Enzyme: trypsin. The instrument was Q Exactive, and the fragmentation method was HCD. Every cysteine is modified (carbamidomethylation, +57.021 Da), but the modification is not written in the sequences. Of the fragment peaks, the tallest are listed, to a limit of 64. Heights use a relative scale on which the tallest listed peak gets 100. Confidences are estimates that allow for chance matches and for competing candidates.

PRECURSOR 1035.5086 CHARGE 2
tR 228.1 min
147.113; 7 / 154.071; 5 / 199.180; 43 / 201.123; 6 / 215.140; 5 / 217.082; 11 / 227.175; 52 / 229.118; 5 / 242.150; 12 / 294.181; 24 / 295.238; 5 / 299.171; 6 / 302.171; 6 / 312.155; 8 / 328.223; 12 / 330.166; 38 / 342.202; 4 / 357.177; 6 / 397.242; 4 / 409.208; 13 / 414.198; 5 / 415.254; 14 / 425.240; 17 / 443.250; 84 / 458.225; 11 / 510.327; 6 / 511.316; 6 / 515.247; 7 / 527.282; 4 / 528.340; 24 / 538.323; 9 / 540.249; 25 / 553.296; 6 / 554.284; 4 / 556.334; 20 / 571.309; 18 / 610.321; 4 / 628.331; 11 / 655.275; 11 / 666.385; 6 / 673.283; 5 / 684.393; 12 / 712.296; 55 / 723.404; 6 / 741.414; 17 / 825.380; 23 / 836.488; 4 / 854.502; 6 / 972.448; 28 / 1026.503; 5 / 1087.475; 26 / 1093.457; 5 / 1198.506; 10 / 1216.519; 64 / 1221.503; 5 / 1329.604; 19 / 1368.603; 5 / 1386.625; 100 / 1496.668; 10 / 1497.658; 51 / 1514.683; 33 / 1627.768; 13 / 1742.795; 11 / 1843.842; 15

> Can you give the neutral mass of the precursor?
Computed: 2069.003 Da. Method: (m/z − 1.00728) × 2.

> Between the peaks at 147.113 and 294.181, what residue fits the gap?
Delta = 147.068; match: phenylalanine (F) (residue mass 147.068).

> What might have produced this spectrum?
ILTDIQGIEDFLGDMDFK 99%

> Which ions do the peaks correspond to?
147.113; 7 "y1" / 154.071; 5 "?" / 199.180; 43 "a2" / 201.123; 6 "DI-CO internal" / 215.140; 5 "LT internal" / 217.082; 11 "TD internal" / 227.175; 52 "b2" / 229.118; 5 "DI internal" / 242.150; 12 "IQ internal" / 294.181; 24 "y2" / 295.238; 5 "?" / 299.171; 6 "IQG internal" / 302.171; 6 "?" / 312.155; 8 "LTD-H2O internal" / 328.223; 12 "b3" / 330.166; 38 "LTD internal" / 342.202; 4 "?" / 357.177; 6 "DIQ internal" / 397.242; 4 "?" / 409.208; 13 "y3" / 414.198; 5 "DIQG internal" / 415.254; 14 "a4" / 425.240; 17 "b4-H2O" / 443.250; 84 "b4" / 458.225; 11 "TDIQ internal" / 510.327; 6 "?" / 511.316; 6 "?" / 515.247; 7 "?" / 527.282; 4 "?" / 528.340; 24 "a5" / 538.323; 9 "b5-H2O" / 540.249; 25 "y4" / 553.296; 6 "?" / 554.284; 4 "?" / 556.334; 20 "b5" / 571.309; 18 "?" / 610.321; 4 "?" / 628.331; 11 "?" / 655.275; 11 "y5" / 666.385; 6 "b6-H2O" / 673.283; 5 "?" / 684.393; 12 "b6" / 712.296; 55 "y6" / 723.404; 6 "b7-H2O" / 741.414; 17 "b7" / 825.380; 23 "y7" / 836.488; 4 "b8-H2O" / 854.502; 6 "b8" / 972.448; 28 "y8" / 1026.503; 5 "precursor-H2O²⁺" / 1087.475; 26 "y9" / 1093.457; 5 "?" / 1198.506; 10 "y10-H2O" / 1216.519; 64 "y10" / 1221.503; 5 "?" / 1329.604; 19 "y11" / 1368.603; 5 "y12-H2O" / 1386.625; 100 "y12" / 1496.668; 10 "y13-H2O" / 1497.658; 51 "y13-NH3" / 1514.683; 33 "y13" / 1627.768; 13 "y14" / 1742.795; 11 "y15" / 1843.842; 15 "y16"